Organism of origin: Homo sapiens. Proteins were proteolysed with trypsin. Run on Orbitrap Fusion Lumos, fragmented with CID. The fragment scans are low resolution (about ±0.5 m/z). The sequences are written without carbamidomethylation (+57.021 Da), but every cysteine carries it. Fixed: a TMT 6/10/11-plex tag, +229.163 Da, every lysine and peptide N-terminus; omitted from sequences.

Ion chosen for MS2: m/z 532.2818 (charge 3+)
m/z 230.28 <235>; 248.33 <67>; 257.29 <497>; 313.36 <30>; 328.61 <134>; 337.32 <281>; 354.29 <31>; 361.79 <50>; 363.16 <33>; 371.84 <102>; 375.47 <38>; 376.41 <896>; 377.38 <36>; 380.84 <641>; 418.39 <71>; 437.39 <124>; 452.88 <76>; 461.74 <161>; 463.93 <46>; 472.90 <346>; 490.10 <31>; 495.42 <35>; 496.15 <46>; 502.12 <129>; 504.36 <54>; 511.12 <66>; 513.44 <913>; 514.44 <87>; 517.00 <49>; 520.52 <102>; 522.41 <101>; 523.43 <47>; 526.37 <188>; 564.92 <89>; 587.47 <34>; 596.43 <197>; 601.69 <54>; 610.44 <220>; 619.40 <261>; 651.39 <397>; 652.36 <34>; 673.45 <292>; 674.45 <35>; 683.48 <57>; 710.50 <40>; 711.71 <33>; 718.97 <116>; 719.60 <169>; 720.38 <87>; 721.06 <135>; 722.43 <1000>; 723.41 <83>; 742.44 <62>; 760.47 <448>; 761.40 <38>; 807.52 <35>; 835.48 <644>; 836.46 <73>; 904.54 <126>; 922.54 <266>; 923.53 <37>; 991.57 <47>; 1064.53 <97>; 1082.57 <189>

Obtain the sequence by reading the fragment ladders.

For the precursor at m/z 532.2818 in charge state 3+, the neutral mass is 1593.824 Da.

From a start of water plus a proton (19.018), the y ions read from the C-terminal end:
y1 376.41: +357.39 = K(+229.16)
y2 513.44: +137.03 = H
y3 673.45: +160.01 = C(+57.02)
y4 760.47: +87.02 = S
What remains between the final y ion and the whole peptide (MH+)? 834.36 = residues not identified by this step

b ladder as read from the N-terminus, with a proton (1.007) as the base:
b2 522.41: +521.40 = a mass that would fit E + Y, after taking off the terminal +229.16
b3 651.39: +128.98 = E
b4 722.43: +71.04 = A
b5 835.48: +113.05 = L/I
b6 922.54: +87.06 = S
b7 1082.57: +160.03 = C(+57.02)
MH+ - H2O - last b ion: 494.25 = a mass that would fit H + K(+229.16)

That gives (521.40 Da)EALSCHK; these steps do not settle the rest. I and L are not distinguished.

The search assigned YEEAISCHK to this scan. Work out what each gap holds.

- (+229.16)-YE: calculated 521.269, observed 521.40
Whole peptide: calculated 1593.823 Da, measured 1593.824.

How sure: 99%
Identified fragments: 376.41 = y1, 513.44 = y2, 257.29 = y2++, 673.45 = y3, 337.32 = y3++, 760.47 = y4, 380.84 = y4++, 437.39 = y5++, 472.90 = y6++, 522.41 = b2, 651.39 = b3, 722.43 = b4, 361.79 = b4++, 835.48 = b5, 418.39 = b5++, 922.54 = b6, 461.74 = b6++, 1082.57 = b7, 610.44 = b8++, 495.42 = y2-H2O, 742.44 = y4-H2O, 371.84 = y4-H2O++, 463.93 = y6-H2O++, 504.36 = b2-H2O, 904.54 = b6-H2O, 452.88 = b6-H2O++, 1064.53 = b7-H2O, 526.37 = precursor-H2O+++, 377.38 = y1 isotope, 514.44 = y2 isotope, 523.43 = b2 isotope, 652.36 = b3 isotope, 674.45 = y3 isotope, 723.41 = b4 isotope, 761.40 = y4 isotope, 836.46 = b5 isotope, 923.53 = b6 isotope